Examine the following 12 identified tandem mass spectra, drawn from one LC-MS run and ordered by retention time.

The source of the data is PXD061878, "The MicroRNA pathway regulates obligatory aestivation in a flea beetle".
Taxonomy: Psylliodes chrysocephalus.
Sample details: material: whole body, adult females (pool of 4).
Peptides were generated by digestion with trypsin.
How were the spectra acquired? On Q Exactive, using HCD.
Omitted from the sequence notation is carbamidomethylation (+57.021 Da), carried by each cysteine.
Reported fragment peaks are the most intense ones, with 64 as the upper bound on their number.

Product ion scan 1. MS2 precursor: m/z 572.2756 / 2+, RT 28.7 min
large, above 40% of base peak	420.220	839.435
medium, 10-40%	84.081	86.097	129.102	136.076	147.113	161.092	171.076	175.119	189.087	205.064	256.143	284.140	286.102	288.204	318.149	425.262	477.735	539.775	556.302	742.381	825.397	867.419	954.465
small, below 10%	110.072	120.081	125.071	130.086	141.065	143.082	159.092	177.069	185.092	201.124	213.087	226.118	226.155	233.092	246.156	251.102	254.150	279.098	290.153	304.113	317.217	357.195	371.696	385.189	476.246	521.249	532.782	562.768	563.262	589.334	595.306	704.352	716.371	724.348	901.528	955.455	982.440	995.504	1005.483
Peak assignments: 175.12 is y1 | 288.20 is y2 | 425.26 is y3 | 556.30 is y4 | 742.38 is y5 | 371.70 is y5²⁺ | 839.44 is y6 | 420.22 is y6²⁺ | 954.47 is y7 | 477.74 is y7²⁺ | 521.25 is y8²⁺ | 189.09 is b2 | 304.11 is b3 | 171.08 is b2-H2O | 286.10 is b3-H2O | 161.09 is a2 | 562.77 is parent-H2O²⁺ | 563.26 is parent-NH3²⁺ | 185.09 is internal-DP-CO | 213.09 is internal-DP | 256.14 is internal-PW-CO | 284.14 is internal-PW | 86.10 is imm L/I | 110.07 is imm H | 159.09 is imm W
Top candidate: TSDPWMHLR at M+1 (99%)

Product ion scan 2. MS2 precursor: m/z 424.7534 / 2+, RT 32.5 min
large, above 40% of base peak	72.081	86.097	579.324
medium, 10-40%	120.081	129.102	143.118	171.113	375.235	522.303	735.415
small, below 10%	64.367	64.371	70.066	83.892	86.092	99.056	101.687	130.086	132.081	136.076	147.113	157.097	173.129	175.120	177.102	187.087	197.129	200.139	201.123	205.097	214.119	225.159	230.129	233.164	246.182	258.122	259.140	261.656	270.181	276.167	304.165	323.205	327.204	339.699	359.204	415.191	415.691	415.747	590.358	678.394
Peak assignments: 175.12 is y1 | 276.17 is y2 | 375.24 is y3 | 522.30 is y4 | 261.66 is y4²⁺ | 579.32 is y5 | 678.39 is y6 | 339.70 is y6²⁺ | 735.42 is y7 | 171.11 is b2 | 270.18 is b3 | 327.20 is b4 | 259.14 is y2-NH3 | 359.20 is y7-H2O²⁺ | 143.12 is a2 | 415.75 is parent-H2O²⁺ | 129.10 is internal-GV-CO | 157.10 is internal-GV | 173.13 is internal-VT-CO | 177.10 is internal-GF-CO | 201.12 is internal-VT | 205.10 is internal-GF | 214.12 is internal-GVG | 304.17 is internal-VGF | 72.08 is imm V | 86.10 is imm L/I | 120.08 is imm F
Top candidate: LGVGFVTR (99%)

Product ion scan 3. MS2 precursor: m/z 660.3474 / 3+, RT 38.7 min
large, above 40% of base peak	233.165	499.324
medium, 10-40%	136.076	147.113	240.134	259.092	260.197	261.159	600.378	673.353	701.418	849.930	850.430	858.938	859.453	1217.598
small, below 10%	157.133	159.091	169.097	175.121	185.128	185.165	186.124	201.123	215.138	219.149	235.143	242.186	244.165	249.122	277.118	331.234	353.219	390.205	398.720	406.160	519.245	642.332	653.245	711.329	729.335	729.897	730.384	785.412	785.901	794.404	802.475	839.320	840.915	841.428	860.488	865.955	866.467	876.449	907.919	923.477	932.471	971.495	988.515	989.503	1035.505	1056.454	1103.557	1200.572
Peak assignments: 147.11 is y1 | 260.20 is y2 | 331.23 is y3 | 499.32 is y5 | 600.38 is y6 | 701.42 is y7 | 802.48 is y8 | 1103.56 is y11 | 1217.60 is y12 | 673.35 is y13²⁺ | 729.90 is y14²⁺ | 794.40 is y15²⁺ | 858.94 is y16²⁺ | 932.47 is y17²⁺ | 261.16 is b2 | 390.21 is b3 | 519.25 is b4 | 989.50 is b8 | 242.19 is y2-H2O | 1200.57 is y12-NH3 | 785.41 is y15-H2O²⁺ | 785.90 is y15-NH3²⁺ | 849.93 is y16-H2O²⁺ | 850.43 is y16-NH3²⁺ | 923.48 is y17-H2O²⁺ | 971.50 is b8-H2O | 233.17 is a2 | 157.13 is internal-AL-CO | 169.10 is internal-PA | 185.13 is internal-AL | 240.13 is internal-PAA | 249.12 is internal-FE-CO | 259.09 is internal-EE | 277.12 is internal-FE | 353.22 is internal-PAAL | 406.16 is internal-FEE
Top candidate: LFEEIKNDEGTTTPAALK at M+2 (99%)

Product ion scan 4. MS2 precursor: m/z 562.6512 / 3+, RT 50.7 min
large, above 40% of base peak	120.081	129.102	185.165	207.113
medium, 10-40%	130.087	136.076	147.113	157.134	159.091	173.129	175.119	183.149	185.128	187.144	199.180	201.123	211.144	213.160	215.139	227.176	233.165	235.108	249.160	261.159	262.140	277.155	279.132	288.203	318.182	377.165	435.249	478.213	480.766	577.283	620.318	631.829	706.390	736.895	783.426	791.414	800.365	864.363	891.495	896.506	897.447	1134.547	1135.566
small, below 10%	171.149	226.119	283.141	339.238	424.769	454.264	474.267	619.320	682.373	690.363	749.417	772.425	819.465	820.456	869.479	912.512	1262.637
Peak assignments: 147.11 is y1 | 262.14 is y2 | 377.17 is y3 | 478.21 is y4 | 577.28 is y5 | 690.36 is y6 | 791.41 is y7 | 1134.55 is y10 | 1262.64 is y11 | 631.83 is y11²⁺ | 736.90 is y13²⁺ | 213.16 is b2 | 129.10 is y1-H2O | 130.09 is y1-NH3 | 185.17 is a2 | 339.24 is internal-PLK | 454.26 is internal-PLKD | 682.37 is internal-PLKDVE
Top candidate: VLPLKDVETIVTDDK at M+1 (99%)

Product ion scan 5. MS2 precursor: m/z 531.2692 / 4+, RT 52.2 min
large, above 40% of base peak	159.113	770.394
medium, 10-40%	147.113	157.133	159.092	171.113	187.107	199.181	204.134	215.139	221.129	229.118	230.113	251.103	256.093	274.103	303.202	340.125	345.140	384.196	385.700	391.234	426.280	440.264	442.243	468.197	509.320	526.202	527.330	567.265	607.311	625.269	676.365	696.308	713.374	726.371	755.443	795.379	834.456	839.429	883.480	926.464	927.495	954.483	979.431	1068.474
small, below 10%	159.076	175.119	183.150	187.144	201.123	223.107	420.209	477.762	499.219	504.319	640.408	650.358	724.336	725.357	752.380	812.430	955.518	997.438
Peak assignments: 147.11 is y1 | 204.13 is y2 | 303.20 is y3 | 440.26 is y4 | 713.37 is y6 | 770.39 is y7 | 385.70 is y7²⁺ | 883.48 is y8 | 442.24 is y8²⁺ | 477.76 is y9²⁺ | 171.11 is b2 | 696.31 is b6 | 795.38 is b7 | 187.11 is y2-NH3 | 752.38 is y7-H2O | 230.11 is internal-SAA | 256.09 is internal-DSA-H2O | 274.10 is internal-DSA | 340.13 is internal-SDH | 345.14 is internal-DSAA | 468.20 is internal-GSWH | 526.20 is internal-SDHW | 159.09 is imm W
Top candidate: GISDHWVVDSAAIGSWHVGK at M+1 (99%)

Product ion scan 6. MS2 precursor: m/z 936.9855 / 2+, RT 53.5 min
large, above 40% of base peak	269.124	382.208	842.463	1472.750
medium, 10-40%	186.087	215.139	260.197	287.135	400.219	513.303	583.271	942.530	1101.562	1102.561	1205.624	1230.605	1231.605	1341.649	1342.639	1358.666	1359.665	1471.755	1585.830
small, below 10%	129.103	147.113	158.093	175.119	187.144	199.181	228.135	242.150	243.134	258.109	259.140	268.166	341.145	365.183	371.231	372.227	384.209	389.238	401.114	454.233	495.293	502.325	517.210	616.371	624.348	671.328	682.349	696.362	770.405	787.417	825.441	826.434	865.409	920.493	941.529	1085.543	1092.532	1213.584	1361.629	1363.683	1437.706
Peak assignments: 147.11 is y1 | 260.20 is y2 | 389.24 is y3 | 502.33 is y4 | 616.37 is y5 | 842.46 is y7 | 941.53 is y8 | 1101.56 is y9 | 1230.61 is y10 | 1358.67 is y11 | 1471.76 is y12 | 186.09 is b2 | 287.14 is b3 | 400.22 is b4 | 513.30 is b5 | 770.41 is b7 | 129.10 is y1-H2O | 371.23 is y3-H2O | 825.44 is y7-NH3 | 1213.58 is y10-NH3 | 1341.65 is y11-NH3 | 671.33 is y11-NH3²⁺ | 269.12 is b3-H2O | 382.21 is b4-H2O | 495.29 is b5-H2O | 158.09 is a2 | 259.14 is a3 | 372.23 is a4 | 187.14 is internal-TI-CO | 215.14 is internal-TI | 228.14 is internal-NL | 242.15 is internal-IQ | 243.13 is internal-LE | 258.11 is internal-QE | 341.15 is internal-PEN | 454.23 is internal-PENL | 517.21 is internal-QECV | 583.27 is internal-PENLE | 696.36 is internal-PENLEL | 942.53 is y8 M+1 | 1102.56 is y9 M+1 | 1231.61 is y10 M+1 | 1359.67 is y11 M+1 | 1472.75 is y12 M+1
Top candidate: NATIIQECVPENLELK at M+2 (99%)

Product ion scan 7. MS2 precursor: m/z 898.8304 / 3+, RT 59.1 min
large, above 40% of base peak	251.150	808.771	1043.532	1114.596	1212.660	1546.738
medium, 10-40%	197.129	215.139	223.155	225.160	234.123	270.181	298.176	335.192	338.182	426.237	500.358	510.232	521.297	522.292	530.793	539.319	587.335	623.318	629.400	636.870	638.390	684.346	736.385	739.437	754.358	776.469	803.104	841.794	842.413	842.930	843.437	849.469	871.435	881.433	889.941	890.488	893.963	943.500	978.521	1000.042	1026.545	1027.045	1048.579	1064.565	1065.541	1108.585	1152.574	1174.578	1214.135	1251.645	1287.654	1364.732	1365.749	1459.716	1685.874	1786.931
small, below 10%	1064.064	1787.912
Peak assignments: 335.19 is y3 | 521.30 is y5 | 736.39 is y7 | 849.47 is y8 | 978.52 is y9 | 1065.54 is y10 | 1152.57 is y11 | 1251.65 is y12 | 1364.73 is y13 | 1685.87 is y16 | 843.44 is y16²⁺ | 1786.93 is y17 | 893.96 is y17²⁺ | 943.50 is y18²⁺ | 1000.04 is y19²⁺ | 1064.06 is y20²⁺ | 1114.60 is y21²⁺ | 1212.66 is y23²⁺ | 808.77 is y23³⁺ | 841.79 is y24³⁺ | 270.18 is b3 | 298.18 is internal-PVT | 338.18 is internal-SHI | 426.24 is internal-PVTQ | 539.32 is internal-PVTQI | 638.39 is internal-PVTQIV | 1064.57 is y20²⁺ M+1
Top candidate: AVVPVTQIVTPSHIVSSELSQSVTSK at M+1 (99%)

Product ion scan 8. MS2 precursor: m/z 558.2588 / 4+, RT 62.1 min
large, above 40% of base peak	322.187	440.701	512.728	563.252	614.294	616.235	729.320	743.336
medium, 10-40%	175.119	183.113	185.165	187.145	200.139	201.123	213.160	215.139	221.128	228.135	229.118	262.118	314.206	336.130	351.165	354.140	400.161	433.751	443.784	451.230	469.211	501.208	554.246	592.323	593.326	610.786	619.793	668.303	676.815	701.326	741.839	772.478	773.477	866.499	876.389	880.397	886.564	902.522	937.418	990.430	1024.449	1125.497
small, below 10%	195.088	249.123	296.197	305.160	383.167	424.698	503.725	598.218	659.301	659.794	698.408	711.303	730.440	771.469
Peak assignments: 175.12 is y1 | 322.19 is y2 | 451.23 is y3 | 614.29 is y4 | 743.34 is y5 | 880.40 is y6 | 440.70 is y6²⁺ | 937.42 is y7 | 469.21 is y7²⁺ | 1024.45 is y8 | 512.73 is y8²⁺ | 1125.50 is y9 | 563.25 is y9²⁺ | 619.79 is y10²⁺ | 676.82 is y11²⁺ | 354.14 is b3 | 501.21 is b4 | 616.24 is b5 | 729.32 is b6 | 876.39 is b7 | 990.43 is b8 | 305.16 is y2-NH3 | 503.73 is y8-H2O²⁺ | 554.25 is y9-H2O²⁺ | 610.79 is y10-H2O²⁺ | 668.30 is y11-NH3²⁺ | 741.84 is y12-NH3²⁺ | 336.13 is b3-H2O | 711.30 is b6-H2O | 701.33 is a6 | 187.15 is internal-LT-CO | 195.09 is internal-GH | 200.14 is internal-NL-CO | 201.12 is internal-DL-CO | 215.14 is internal-LT | 228.14 is internal-NL | 229.12 is internal-DL | 262.12 is internal-FN | 383.17 is internal-TSGH | 400.16 is internal-HFD
Top candidate: DTHFDLFNLTSGHEYEFR at M+2 (99%)

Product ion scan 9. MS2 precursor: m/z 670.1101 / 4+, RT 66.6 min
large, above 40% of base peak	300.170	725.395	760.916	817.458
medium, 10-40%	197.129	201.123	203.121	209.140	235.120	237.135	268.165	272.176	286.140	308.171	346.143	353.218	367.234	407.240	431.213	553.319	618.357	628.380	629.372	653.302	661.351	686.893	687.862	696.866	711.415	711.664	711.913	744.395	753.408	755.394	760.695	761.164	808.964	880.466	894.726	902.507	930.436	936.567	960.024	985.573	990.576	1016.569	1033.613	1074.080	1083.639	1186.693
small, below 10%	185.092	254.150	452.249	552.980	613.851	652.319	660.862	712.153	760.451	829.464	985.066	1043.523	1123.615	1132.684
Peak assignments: 711.42 is y6 | 725.40 is y13²⁺ | 760.92 is y14²⁺ | 817.46 is y15²⁺ | 902.51 is y17²⁺ | 960.02 is y18²⁺ | 1016.57 is y19²⁺ | 1074.08 is y20²⁺ | 1123.62 is y21²⁺ | 300.17 is b2 | 431.21 is b3 | 930.44 is b8 | 1043.52 is b9 | 272.18 is a2 | 286.14 is internal-IDG | 346.14 is internal-MVD
Top candidate: IWMVDIDGLLALERPEGGLEGHKK at M+1 (90%)

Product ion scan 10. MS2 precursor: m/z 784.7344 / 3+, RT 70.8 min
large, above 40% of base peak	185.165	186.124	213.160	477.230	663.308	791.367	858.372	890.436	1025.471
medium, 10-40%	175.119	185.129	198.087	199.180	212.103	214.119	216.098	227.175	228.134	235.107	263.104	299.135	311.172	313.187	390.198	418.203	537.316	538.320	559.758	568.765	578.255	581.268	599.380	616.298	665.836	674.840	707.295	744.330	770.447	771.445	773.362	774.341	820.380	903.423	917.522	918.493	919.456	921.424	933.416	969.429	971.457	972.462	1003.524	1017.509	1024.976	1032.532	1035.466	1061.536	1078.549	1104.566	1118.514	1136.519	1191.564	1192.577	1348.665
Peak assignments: 390.20 is y3 | 477.23 is y4 | 663.31 is y5 | 791.37 is y6 | 890.44 is y7 | 1003.52 is y8 | 1104.57 is y9 | 213.16 is b2 | 919.46 is b8 | 1032.53 is b9 | 1348.67 is b12 | 674.84 is b12²⁺ | 773.36 is y6-H2O | 774.34 is y6-NH3 | 665.84 is b12-H2O²⁺ | 185.17 is a2 | 578.26 is internal-PDHLD | 707.30 is internal-PDHLDE
Top candidate: IVPDHLDEITNTLVQWSNEK at M+1 (99%)

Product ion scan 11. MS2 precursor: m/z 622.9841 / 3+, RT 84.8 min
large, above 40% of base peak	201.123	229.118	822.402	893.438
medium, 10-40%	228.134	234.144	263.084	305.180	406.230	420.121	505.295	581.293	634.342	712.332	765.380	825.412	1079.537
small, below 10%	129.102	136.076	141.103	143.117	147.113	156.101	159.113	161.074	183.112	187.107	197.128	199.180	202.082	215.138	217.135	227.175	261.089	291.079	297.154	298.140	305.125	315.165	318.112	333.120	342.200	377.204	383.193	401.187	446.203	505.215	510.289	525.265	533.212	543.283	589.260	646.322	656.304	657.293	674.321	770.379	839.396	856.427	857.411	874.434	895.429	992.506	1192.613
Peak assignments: 147.11 is y1 | 234.14 is y2 | 305.18 is y3 | 406.23 is y4 | 505.30 is y5 | 634.34 is y6 | 765.38 is y7 | 383.19 is y7²⁺ | 822.40 is y8 | 893.44 is y9 | 992.51 is y10 | 1079.54 is y11 | 1192.61 is y12 | 229.12 is b2 | 342.20 is b3 | 543.28 is b5 | 674.32 is b6 | 874.43 is b8 | 129.10 is y1-H2O | 525.27 is b5-H2O | 656.30 is b6-H2O | 657.29 is b6-NH3 | 770.38 is b7-NH3 | 856.43 is b8-H2O | 857.41 is b8-NH3 | 201.12 is a2 | 646.32 is a6 | 159.11 is internal-SV-CO | 187.11 is internal-SV | 199.18 is internal-IL-CO | 202.08 is internal-NS | 227.18 is internal-IL | 228.13 is internal-LN | 261.09 is internal-ME | 297.15 is internal-LNS-H2O | 315.17 is internal-LNS | 318.11 is internal-GME | 333.12 is internal-NSM | 446.20 is internal-LNSM
Top candidate: DILNSMLSVAGMEVTASK at M+1 (99%)

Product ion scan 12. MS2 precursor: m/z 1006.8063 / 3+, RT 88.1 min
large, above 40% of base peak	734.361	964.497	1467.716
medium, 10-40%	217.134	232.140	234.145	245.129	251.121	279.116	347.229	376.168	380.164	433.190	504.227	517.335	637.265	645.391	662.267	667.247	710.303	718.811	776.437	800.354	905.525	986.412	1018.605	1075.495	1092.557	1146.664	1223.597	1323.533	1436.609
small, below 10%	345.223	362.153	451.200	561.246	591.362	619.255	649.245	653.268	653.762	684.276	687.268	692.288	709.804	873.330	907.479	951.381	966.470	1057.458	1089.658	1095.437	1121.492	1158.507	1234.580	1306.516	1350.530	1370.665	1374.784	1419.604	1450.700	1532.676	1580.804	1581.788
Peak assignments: 234.15 is y2 | 347.23 is y3 | 517.34 is y5 | 645.39 is y6 | 776.44 is y7 | 907.48 is y8 | 964.50 is y9 | 1092.56 is y10 | 1223.60 is y11 | 1370.67 is y12 | 1467.72 is y13 | 734.36 is y13²⁺ | 1580.80 is y14 | 279.12 is b2 | 380.16 is b3 | 451.20 is b4 | 637.27 is b6 | 1095.44 is b11 | 1323.53 is b13 | 1436.61 is b14 | 1450.70 is y13-NH3 | 362.15 is b3-H2O | 433.19 is b4-H2O | 619.26 is b6-H2O | 1532.68 is b15-NH3 | 251.12 is a2 | 217.13 is internal-PF-CO | 245.13 is internal-PF | 376.17 is internal-PFM | 504.23 is internal-PFMQ | 561.25 is internal-PFMQG | 692.29 is internal-PFMQGM
Top candidate: MFTAGEGSGQENNLLPFMQGMMQGLLSK at M+2 (99%)